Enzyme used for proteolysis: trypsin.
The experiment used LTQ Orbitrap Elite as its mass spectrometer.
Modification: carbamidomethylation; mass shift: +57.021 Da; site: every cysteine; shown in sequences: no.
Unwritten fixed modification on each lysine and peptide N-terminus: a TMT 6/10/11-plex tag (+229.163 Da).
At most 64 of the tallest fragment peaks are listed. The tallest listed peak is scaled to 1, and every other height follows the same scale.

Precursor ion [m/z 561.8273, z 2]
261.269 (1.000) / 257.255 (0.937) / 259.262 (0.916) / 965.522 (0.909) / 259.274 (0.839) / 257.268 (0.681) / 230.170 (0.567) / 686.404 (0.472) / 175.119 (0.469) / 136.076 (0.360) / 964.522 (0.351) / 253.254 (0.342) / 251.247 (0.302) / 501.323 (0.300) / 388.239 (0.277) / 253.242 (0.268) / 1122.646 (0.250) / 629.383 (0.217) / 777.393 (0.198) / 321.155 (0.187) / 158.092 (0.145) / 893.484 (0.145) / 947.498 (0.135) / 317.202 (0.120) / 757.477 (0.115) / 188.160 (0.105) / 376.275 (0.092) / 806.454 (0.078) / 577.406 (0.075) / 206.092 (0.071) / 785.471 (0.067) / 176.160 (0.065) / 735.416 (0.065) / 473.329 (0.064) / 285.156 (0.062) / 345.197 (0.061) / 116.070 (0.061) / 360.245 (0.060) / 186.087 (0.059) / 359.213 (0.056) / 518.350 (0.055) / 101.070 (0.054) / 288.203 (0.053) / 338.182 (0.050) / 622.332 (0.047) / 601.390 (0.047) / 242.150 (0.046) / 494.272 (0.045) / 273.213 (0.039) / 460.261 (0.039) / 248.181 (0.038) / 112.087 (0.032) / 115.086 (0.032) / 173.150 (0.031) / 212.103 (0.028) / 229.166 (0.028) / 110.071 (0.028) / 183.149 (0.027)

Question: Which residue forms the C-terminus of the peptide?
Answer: Arginine (R)

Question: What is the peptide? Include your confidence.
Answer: {"SALQGVYR": "99%"}

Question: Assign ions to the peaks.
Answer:
whole tag	230.170
b_5	686.404
y_1	175.119
Imm-Y	136.076
b_3	501.323
b_2	388.239
parent	1122.646
b_4	629.383
y_2-NH3	321.155
y_1-NH3	158.092
b_1	317.202
a_6	757.477
y_7	806.454
b_6	785.471
y_6	735.416
a_3	473.329
internal-QGV	285.156
a_2	360.245
Imm-Q	101.070
y_2	338.182
y_5	622.332
a_4	601.390
y_4	494.272
Imm-R-NH3	112.087